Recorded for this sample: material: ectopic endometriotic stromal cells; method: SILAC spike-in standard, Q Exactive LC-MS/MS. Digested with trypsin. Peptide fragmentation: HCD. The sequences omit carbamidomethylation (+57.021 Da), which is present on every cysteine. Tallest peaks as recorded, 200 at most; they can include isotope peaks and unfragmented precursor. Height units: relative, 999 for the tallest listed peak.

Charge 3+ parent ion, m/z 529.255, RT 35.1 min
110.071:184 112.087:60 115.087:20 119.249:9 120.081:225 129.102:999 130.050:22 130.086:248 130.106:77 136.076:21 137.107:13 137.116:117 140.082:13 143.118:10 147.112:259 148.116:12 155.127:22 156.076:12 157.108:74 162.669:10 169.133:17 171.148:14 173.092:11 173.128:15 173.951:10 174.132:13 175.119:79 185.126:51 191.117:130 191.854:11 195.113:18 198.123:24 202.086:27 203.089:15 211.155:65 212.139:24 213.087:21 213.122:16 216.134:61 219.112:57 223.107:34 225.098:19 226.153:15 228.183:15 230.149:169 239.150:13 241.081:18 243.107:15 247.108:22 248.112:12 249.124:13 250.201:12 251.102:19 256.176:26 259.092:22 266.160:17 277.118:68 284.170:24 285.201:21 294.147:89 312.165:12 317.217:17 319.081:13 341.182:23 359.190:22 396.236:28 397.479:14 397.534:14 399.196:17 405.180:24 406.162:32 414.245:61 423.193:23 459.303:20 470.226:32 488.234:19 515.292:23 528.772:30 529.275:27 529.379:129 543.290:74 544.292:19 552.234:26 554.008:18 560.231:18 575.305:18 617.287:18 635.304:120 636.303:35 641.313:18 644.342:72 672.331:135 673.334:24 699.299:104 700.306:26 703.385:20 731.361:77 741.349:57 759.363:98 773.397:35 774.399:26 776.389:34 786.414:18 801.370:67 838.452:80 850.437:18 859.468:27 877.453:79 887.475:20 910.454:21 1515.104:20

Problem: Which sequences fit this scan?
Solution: RKEEESKFEEM[+15.9949]K
How sure: 99%
Alternative assignments: none in contention

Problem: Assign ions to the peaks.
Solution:
- imm(R-NH3), 112.087
- imm(F), 120.081
- y_1-H2O, 129.102
- y_1-NH3, 130.086
- y_1-H2O 13C, 130.106
- y_1, 147.112
- y_1 13C, 148.116
- y_2-CH4SO, 230.149
- y_2-NH3, 277.118
- b_2, 285.201
- y_2, 294.147
- y_3-CH4SO, 359.190
- b_3-H2O, 396.236
- y_3-H2O, 405.180
- y_3-NH3, 406.162
- b_3, 414.245
- y_3, 423.193
- y_4-CH4SO, 488.234
- a_4, 515.292
- b_4, 543.290
- b_4 13C, 544.292
- y_4, 552.234
- y_5-CH4SO, 635.304
- y_5-CH4SO 13C, 636.303
- b_5, 672.331
- b_5 13C, 673.334
- y_5, 699.299
- y_5 13C, 700.306
- b_6-H2O, 741.349
- b_6, 759.363

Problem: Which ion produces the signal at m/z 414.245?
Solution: m/z 414.245 corresponds to b_3, i.e. the first 3 residues (RKE), charge 1+.

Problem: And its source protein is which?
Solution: Nucleobindin-2 (NUCB2, P80303), residues 200 to 211.

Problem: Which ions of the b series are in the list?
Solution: b2, b3, b4, b5 and b6.

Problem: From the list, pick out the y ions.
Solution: y1, y2, y3, y4 and y5.